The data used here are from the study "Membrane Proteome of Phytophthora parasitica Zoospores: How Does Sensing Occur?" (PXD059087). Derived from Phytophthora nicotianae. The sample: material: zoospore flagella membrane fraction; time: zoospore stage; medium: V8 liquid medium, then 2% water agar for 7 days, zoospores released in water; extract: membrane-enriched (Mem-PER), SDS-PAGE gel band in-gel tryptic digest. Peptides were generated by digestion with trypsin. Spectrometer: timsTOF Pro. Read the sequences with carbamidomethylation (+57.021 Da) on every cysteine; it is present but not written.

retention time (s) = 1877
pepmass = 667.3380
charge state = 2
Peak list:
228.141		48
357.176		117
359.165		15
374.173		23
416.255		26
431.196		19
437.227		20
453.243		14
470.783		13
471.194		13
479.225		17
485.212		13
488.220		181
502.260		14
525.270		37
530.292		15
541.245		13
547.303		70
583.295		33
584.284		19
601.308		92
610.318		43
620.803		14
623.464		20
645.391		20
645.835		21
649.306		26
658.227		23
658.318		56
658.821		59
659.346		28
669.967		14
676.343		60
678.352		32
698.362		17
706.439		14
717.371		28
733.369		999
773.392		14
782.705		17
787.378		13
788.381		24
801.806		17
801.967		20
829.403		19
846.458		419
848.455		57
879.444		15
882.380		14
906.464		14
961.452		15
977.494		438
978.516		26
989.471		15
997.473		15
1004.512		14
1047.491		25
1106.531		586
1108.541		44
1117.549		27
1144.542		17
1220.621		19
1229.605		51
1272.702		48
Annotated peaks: 416.255 y3, 547.303 y4, 676.343 y5, 733.369 y6, 846.458 y7, 977.494 y8, 1106.531 y9, 610.318 y10 2+, 357.176 b3, 488.220 b4, 601.308 b5, 658.318 b6, 787.378 b7, 471.194 b4-NH3, 583.295 b5-H2O, 584.284 b5-NH3, 658.821 precursor-NH3 2+, 374.173 internal LEM, 431.196 internal EMIG
Proposed peptide: NLEMIGEMQLR, probability 99%
PTMs: none
Precursor error: +6.3 ppm
Bond coverage: 8 of 10
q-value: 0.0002
Protein: SnoaL-like domain-containing protein (AM587_10014834, W2NVB4)
Protein positions: 132-142
Neutral mass: 1332.661 Da
Order not shown by the fragments: Q9-R11